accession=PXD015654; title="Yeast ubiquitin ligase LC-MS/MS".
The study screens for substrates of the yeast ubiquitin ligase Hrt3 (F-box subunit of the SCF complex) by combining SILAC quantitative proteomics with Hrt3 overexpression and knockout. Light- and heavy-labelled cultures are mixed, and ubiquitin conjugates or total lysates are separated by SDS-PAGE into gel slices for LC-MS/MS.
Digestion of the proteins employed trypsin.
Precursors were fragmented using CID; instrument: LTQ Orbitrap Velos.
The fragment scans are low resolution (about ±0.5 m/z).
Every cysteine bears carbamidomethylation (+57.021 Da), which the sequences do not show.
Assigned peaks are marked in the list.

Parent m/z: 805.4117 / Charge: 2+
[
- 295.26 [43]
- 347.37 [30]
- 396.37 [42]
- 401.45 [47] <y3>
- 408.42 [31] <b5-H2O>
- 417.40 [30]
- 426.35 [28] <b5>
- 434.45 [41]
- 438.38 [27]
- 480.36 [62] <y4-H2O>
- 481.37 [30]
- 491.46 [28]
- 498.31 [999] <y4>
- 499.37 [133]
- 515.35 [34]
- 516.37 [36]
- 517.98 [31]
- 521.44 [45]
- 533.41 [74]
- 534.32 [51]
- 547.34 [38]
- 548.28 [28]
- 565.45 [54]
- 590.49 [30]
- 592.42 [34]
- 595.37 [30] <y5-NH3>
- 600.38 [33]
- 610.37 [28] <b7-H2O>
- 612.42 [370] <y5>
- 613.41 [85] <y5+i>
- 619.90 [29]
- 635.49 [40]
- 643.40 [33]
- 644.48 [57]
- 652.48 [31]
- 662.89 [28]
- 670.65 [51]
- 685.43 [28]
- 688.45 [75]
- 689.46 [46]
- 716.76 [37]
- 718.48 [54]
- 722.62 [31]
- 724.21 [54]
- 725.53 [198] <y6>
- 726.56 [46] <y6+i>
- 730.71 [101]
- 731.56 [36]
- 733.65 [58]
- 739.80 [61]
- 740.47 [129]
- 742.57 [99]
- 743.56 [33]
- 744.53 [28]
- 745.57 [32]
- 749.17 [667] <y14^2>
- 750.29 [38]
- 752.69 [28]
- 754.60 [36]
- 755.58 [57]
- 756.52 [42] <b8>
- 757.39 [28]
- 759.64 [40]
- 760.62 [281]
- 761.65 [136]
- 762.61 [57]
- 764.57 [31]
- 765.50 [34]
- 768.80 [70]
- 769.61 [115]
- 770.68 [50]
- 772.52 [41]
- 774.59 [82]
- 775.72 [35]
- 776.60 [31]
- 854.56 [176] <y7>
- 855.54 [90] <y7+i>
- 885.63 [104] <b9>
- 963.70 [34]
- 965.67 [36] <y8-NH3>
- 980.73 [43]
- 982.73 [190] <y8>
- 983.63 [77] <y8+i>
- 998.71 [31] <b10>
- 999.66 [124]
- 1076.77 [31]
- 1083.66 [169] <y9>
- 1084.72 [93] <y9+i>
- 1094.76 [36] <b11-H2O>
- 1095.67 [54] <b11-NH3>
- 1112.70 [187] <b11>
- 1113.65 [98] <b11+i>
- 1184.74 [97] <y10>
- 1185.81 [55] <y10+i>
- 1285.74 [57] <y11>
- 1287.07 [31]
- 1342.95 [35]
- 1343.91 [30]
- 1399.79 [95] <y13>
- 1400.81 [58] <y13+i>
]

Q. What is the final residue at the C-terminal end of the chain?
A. R = arginine.

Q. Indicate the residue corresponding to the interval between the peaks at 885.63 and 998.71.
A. The gap amounts to 113.08; the matching residue is leucine or isoleucine (L/I) at residue mass 113.08.

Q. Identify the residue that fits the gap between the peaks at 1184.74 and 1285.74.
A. A difference of 101.00 is observed; it matches threonine (T), residue mass 101.05.

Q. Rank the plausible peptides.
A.
1) LPGGTTTQEINPPER 99%

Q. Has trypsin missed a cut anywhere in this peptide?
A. No missed cleavages.

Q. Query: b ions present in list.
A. b5, b8, b9, b10 and b11.

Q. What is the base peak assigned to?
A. m/z 498.31 corresponds to y4, i.e. the last 4 residues (PPER), charge 1+.